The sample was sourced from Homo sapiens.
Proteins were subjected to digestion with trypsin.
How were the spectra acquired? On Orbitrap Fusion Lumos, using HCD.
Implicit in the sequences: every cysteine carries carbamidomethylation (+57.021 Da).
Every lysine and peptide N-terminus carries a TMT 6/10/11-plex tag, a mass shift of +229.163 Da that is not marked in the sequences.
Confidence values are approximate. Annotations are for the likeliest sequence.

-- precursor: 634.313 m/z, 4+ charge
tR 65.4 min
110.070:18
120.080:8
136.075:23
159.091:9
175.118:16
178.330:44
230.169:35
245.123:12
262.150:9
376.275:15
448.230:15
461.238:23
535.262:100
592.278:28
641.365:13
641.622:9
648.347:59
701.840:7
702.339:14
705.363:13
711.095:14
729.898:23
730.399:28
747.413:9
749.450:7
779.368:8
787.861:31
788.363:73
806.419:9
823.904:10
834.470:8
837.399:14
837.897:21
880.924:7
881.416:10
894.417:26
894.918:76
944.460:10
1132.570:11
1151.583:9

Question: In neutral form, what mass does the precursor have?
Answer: 2533.223 Da = 4 × (m/z − 1.00728).

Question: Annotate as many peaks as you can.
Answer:
y1 +R	175.118
y2 +S	262.150
y3 +W	448.230
y4 +S	535.262
y5 +I	648.347
y6 +V	747.413
y10	1132.570
b2 +AC	461.238
b3 +M	592.278
b4 +L	705.363
b11(2+)	701.840
b13(2+) +GD	787.861
b14(2+) +V	837.399
b15(2+) +N	894.417
y2-NH3	245.123
imm H	110.070
imm W	159.091
cleaved tag	230.169
b14(2+) M+1	837.897

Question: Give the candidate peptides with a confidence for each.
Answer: {"ACMLTTATAHDGDVNVISWSR": "99%"}

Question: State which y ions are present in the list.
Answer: y1, y2, y3, y4, y5, y6 and y10.

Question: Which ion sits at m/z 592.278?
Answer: The ion at m/z 592.278 is b3, corresponding to the first 3 residues (ACM), charge 1+.